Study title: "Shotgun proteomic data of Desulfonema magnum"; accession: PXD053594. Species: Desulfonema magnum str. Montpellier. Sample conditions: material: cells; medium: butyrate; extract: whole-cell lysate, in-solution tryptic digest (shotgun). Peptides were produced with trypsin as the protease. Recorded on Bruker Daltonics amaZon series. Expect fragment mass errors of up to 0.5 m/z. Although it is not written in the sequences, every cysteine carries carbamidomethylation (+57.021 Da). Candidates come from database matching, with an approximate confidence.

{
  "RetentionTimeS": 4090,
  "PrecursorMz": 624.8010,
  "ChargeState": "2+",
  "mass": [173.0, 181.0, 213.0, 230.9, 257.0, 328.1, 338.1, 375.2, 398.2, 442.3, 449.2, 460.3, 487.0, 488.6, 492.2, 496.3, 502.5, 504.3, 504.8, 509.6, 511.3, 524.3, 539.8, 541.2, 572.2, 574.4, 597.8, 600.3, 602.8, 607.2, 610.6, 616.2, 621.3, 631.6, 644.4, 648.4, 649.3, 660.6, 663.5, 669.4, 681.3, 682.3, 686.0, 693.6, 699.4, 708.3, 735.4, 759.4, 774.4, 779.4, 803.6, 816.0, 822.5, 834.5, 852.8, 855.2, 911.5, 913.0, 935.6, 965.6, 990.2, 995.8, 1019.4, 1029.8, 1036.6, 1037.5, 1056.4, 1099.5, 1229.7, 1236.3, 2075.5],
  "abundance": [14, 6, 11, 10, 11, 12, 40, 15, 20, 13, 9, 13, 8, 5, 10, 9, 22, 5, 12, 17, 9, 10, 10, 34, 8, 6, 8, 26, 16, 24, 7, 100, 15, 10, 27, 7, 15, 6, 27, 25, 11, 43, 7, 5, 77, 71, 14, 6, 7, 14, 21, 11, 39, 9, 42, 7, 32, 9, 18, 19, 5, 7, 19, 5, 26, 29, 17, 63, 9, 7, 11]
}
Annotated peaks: 338.1 -> y2 +YR, 621.3 -> y5 +APD, 708.3 -> y6 +S, 822.5 -> y7 +N, 1036.6 -> y9 +DV, 213.0 -> b2 +VL, 328.1 -> b3 +D, 541.2 -> b5 +VN, 699.4 -> b7 +SA, 911.5 -> b9 +PD, 1019.4 -> y9-NH3, 524.3 -> b5-NH3, 681.3 -> b7-H2O, 682.3 -> b7-NH3, 779.4 -> b8-NH3, 1056.4 -> b10-H2O, 600.3 -> a6, 616.2 -> prec-H2O^2
Match: VLDVNSAPDYR
Match confidence: 99%
Mods: none; Molecular formula: C54H85N15O19; Theoretical neutral mass: 1247.6146 Da; Mass error: -21.7 ppm; Share of listed intensity explained: 46%; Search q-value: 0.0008; Species: Desulfonema magnum; Stretches of unproven order: V1-L2, P8-D9, Y10-R11